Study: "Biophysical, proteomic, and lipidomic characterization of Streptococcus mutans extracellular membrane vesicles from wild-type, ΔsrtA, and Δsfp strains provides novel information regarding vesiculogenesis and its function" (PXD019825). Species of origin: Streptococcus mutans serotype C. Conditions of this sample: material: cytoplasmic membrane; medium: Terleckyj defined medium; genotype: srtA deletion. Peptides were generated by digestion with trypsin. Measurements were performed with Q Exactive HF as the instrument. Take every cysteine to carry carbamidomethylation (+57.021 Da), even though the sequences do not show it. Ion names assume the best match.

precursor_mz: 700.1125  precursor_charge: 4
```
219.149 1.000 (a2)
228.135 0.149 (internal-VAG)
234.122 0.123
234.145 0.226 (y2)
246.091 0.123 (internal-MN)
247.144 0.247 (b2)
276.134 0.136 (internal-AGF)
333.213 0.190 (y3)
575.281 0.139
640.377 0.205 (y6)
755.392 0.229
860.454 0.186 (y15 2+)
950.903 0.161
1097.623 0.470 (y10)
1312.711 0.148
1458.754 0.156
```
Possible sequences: {"FVAGFIGSPAMNFFDVTIKDGHLVSK": 0.90}
PTMs: none
Calculated monoisotopic mass: 2796.4309 Da
Precursor mass error: -3.6 ppm
Bonds covered: 6 of 25
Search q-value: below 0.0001
From protein: Multiple sugar-binding transport ATP-binding protein MsmK (msmK, Q00752)
Taxon: Streptococcus mutans
Observed mass: 2796.421 Da
Order not shown by the fragments: F1-V2, A3-M11, N12-V16, T17-D20, G21-L23, S25-K26